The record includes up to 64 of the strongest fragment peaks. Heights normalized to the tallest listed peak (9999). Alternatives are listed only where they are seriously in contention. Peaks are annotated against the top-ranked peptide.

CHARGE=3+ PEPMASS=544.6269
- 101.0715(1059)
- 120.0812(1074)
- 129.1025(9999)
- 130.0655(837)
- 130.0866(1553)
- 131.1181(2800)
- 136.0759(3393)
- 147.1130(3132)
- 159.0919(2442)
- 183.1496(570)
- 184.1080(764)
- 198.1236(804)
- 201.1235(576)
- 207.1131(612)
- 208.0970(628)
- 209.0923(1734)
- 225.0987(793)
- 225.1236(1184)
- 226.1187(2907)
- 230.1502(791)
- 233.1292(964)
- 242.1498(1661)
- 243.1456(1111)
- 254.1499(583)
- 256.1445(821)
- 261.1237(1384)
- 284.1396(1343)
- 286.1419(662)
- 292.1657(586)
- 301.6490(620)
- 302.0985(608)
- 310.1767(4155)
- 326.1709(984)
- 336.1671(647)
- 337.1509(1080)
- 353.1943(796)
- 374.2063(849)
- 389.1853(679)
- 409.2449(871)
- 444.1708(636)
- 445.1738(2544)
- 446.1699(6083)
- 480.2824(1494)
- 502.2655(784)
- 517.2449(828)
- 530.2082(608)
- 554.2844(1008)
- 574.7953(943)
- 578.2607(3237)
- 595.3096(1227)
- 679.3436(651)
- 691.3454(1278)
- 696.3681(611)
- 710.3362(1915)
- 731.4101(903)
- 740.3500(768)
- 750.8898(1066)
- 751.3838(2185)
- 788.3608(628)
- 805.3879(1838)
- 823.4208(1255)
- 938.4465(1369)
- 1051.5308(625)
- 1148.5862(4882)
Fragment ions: 101.0715 Q immonium, 129.1025 y1-H2O, 130.0866 y1-NH3, 136.0759 Y immonium, 147.1130 y1, 225.1236 b2-NH3, 242.1498 b2, 286.1419 int. DAV, 292.1657 y2-H2O, 302.0985 int. DDA, 310.1767 y2, 326.1709 int. PLD, 409.2449 y3, 480.2824 y4, 554.2844 int. PLDLD, 574.7953 y10++, 595.3096 y5, 710.3362 y6, 750.8898 y13-H2O++, 751.3838 y13-NH3++, 823.4208 y7, 938.4465 y8, 1051.5308 y9, 1148.5862 y10
Candidates, best first:
1) IQNKPLDLDDAVYK, firm, 99%
Mass error: +1.4 ppm; Bond coverage: 11 of 13; Precursor neutral mass: 1630.859 Da; Order taken from the database: I1-Q2, N3-K4
Looks chimeric with: TKPYIQVNIGDQMK, 3+, precursor 545.62. Ions: 230.1502 b2, 578.2607 y5, 691.3454 y6, 731.4101 b6, 805.3879 y7

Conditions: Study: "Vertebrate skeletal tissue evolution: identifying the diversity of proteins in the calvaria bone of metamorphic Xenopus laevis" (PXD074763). In terms of species, the sample is from Xenopus laevis. The study characterises the protein composition of calvaria (frontoparietal) bone from metamorphic Xenopus laevis tadpoles, to compare variation between sister proteins produced by gene duplication. Bone matrix proteins were extracted sequentially with guanidine (E1) and then EDTA (E2) and analysed by shotgun proteomics. The sample: material: calvaria bone (frontoparietal); time: stage NF60 (metamorphic tadpole). The proteins had been digested by trypsin. Measured on Q Exactive HF-X (HCD).